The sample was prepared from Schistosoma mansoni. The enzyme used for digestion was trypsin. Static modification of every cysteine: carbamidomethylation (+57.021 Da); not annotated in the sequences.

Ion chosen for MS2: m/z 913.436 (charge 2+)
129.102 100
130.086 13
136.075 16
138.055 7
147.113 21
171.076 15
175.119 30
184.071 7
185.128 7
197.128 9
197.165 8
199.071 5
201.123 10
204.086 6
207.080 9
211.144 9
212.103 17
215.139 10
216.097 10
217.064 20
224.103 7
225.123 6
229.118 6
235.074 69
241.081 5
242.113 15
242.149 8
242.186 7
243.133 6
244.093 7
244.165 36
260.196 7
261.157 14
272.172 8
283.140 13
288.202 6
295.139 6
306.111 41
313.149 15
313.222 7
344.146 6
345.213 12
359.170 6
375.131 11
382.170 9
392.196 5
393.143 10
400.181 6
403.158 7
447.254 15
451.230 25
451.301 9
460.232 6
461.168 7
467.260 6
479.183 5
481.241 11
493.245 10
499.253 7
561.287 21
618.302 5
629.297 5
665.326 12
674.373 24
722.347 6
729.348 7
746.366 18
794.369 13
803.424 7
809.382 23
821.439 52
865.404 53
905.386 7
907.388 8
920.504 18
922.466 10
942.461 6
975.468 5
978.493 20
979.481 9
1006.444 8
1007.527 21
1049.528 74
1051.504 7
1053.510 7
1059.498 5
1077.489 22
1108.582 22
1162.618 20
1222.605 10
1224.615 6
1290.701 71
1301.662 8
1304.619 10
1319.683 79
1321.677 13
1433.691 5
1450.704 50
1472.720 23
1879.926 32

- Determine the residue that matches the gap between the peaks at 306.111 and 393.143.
  Observed 87.032, residue mass 87.032, matched to serine (S).

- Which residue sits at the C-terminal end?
  K, lysine.

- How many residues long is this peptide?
  The peptide is 17 residues long.

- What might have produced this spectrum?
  {"M[Oxidation]SASNPNTSVFLTDTPK": "firm"}

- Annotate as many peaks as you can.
  129.102: y1-H2O
130.086: y1-NH3
147.113: y1
171.076: b2-CH4SO
207.080: a2
217.064: b2-H2O
235.074: b2
242.113: b3-CH4SO
244.165: y2
295.139: internal-PNT-H2O
306.111: b3
313.149: internal-PNT
345.213: y3
375.131: b4-H2O
393.143: b4
400.181: internal-PNTS
499.253: internal-PNTSV
561.287: y5
674.373: y6
803.424: y7-H2O
821.439: y7
920.504: y8
1108.582: y10
1301.662: y12-H2O
1319.683: y12